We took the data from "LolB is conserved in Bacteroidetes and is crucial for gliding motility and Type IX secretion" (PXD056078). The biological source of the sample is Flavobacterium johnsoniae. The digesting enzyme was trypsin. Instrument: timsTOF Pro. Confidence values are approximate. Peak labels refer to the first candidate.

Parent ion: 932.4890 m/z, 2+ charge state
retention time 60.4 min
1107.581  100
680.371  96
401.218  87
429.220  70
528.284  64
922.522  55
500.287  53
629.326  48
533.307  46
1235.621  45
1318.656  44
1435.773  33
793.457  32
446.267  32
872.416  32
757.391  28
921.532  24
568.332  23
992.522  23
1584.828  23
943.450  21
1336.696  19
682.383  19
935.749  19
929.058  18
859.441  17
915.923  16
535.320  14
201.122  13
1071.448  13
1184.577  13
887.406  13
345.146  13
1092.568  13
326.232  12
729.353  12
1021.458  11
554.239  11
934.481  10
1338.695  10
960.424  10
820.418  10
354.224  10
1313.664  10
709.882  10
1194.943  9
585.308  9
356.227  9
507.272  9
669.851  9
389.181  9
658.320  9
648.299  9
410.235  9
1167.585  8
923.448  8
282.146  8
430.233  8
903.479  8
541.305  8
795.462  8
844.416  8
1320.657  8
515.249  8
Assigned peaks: 1107.581: y10; 680.371: y6; 401.218: a4; 429.220: b4; 528.284: b5; 500.287: a5; 629.326: b6; 533.307: y5; 1235.621: y11; 1318.656: y12-H2O; 1435.773: y13; 793.457: y7; 446.267: y4; 872.416: b8; 757.391: b7; 921.532: y8; 943.450: b9; 1336.696: y12; 201.122: internal VT; 1184.577: b11; 820.418: y15++; 1313.664: b12-H2O; 1167.585: b11-NH3; 282.146: b3; 844.416: a8
Peptide call: [Gln->pyro-Glu]-QLGFVTQDAQLFSGTIR (prob. 99%)
Modified residues: cyclisation to pyroglutamate on the N-terminus | Elemental formula: C84H130N22O26 | Calculated mass: 1862.9527 Da | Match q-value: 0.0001 | Precursor neutral mass: 1862.963 Da | Order not fixed by the main ion series: Q1-L2, G14-R17